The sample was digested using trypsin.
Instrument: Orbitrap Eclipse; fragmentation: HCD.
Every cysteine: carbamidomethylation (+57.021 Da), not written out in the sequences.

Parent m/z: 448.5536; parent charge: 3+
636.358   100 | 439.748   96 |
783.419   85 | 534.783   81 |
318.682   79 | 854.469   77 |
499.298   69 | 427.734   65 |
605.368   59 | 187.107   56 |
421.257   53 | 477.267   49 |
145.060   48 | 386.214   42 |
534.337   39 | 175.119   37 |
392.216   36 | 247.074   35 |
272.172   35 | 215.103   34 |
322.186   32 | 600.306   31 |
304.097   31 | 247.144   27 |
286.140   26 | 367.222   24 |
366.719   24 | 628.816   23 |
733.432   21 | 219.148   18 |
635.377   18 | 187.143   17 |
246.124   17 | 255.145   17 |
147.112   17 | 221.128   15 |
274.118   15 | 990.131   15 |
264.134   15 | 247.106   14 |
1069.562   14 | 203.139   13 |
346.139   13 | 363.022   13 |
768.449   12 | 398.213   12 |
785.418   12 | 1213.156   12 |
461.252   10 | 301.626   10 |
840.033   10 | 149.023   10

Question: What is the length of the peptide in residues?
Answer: It contains 12 residues.

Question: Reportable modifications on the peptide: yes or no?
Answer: No reportable modification.

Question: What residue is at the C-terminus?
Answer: Arginine, i.e. R.

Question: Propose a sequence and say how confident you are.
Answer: SGMDVAFHLNPR (confidence 0.99)

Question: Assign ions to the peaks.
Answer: 145.060 -> b(2) | 175.119 -> y(1) | 187.107 -> int DV-CO | 215.103 -> int DV | 247.074 -> int MD | 255.145 -> y(2)-NH3 | 272.172 -> y(2) | 286.140 -> int DVA | 304.097 -> int GMD | 318.682 -> y(5)²⁺ | 386.214 -> y(3) | 392.216 -> y(6)²⁺ | 427.734 -> y(7)²⁺ | 477.267 -> y(8)²⁺ | 499.298 -> y(4) | 534.783 -> y(9)²⁺ | 600.306 -> y(10)²⁺ | 628.816 -> y(11)²⁺ | 636.358 -> y(5) | 783.419 -> y(6) | 854.469 -> y(7)

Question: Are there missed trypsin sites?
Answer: Missed cleavages: none.

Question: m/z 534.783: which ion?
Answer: m/z 534.783 is y(9)²⁺: the last 9 residues (DVAFHLNPR), charge 2+.

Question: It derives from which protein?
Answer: Galectin (Lgals9, A0A9J7GD15), residues 257 to 268.